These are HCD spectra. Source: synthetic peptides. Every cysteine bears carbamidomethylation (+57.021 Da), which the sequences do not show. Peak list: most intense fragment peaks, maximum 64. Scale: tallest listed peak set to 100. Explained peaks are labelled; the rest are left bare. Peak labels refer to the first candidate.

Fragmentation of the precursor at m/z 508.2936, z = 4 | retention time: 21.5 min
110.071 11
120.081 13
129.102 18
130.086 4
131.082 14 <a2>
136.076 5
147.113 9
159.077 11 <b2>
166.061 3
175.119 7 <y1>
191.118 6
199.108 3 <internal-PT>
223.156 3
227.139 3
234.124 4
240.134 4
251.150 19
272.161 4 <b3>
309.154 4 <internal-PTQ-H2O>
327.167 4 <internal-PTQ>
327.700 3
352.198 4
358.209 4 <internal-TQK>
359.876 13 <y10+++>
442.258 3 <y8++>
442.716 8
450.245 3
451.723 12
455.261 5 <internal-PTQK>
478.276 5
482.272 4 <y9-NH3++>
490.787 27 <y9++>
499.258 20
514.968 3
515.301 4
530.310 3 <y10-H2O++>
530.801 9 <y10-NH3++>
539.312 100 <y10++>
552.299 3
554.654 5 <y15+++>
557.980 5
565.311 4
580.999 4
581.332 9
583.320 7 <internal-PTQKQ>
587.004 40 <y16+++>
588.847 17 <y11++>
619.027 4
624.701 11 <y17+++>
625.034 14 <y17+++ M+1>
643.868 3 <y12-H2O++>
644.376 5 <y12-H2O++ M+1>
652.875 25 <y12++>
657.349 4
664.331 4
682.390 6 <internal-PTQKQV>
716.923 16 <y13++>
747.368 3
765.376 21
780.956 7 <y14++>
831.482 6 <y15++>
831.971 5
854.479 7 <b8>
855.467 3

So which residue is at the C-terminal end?
R, arginine.

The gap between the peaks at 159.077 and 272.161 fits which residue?
The distance between the peaks is 113.084, which fits the residue mass of leucine or isoleucine (L/I), 113.084.

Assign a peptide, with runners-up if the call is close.
SALPTQKQVPPTSRPVPAR
Confidence: firm
Could also be: -